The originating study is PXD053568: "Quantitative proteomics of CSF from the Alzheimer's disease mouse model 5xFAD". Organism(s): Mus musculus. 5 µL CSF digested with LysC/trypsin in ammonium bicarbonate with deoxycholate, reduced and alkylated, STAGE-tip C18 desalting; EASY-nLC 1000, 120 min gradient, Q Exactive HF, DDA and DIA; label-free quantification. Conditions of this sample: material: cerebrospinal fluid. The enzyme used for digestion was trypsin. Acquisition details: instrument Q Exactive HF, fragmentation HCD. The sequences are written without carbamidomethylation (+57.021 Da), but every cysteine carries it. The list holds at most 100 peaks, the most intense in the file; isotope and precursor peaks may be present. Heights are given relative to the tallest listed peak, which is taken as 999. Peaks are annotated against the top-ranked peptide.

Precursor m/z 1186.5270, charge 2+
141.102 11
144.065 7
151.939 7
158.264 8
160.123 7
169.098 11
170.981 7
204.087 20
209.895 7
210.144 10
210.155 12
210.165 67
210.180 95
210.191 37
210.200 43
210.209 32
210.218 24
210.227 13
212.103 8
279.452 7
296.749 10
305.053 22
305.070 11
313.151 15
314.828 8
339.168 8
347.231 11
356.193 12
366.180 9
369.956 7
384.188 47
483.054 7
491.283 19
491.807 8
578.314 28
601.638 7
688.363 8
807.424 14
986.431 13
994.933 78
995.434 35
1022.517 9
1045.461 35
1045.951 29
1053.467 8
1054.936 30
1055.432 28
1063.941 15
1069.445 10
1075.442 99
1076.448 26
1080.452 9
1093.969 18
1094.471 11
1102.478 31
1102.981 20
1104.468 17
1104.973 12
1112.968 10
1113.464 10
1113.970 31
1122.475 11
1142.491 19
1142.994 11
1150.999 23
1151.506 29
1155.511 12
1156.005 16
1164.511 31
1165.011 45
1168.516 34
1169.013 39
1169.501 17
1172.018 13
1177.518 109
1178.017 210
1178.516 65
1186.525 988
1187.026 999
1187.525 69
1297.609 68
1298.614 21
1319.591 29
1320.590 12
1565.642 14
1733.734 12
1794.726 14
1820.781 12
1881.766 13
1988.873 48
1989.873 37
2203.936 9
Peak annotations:
141.102	a2
169.098	b2
212.103	int(PN)
313.151	int(PNT)
347.231	y3
356.193	a4
366.180	b4-H2O
384.188	b4
491.283	y5
578.314	y6
688.363	y7-H2O
807.424	y8
986.431	y21-NH3++
994.933	y21++
995.434	y21++ isotope
1022.517	y10
1045.461	y22++
1075.442	b12
1076.448	b12 isotope
1093.969	y23-NH3++
1094.471	y23-NH3++ isotope
1102.478	y23++
1102.981	y23++ isotope
1142.491	y24-NH3++
1142.994	y24-NH3++ isotope
1150.999	y24++
1151.506	y24++ isotope
1177.518	parent-H2O++
1178.017	parent-NH3++
1178.516	parent-NH3++ isotope
1186.525	parent++
1187.026	parent++ isotope
1187.525	parent++ 2nd isotope
1297.609	y13
1298.614	y13 isotope
1565.642	b17
1733.734	y18
1794.726	b19
1820.781	y19
1881.766	b20
1988.873	y21
1989.873	y21 isotope
2203.936	y23
Match: APNTPASGANGDGSMSQTQSGSTVK, carrying a sodium ion in place of a proton (+21.982 Da) at an undetermined site - fairly high, 90%
Organism: Achromobacter lyticus | Measured neutral mass: 2371.039 Da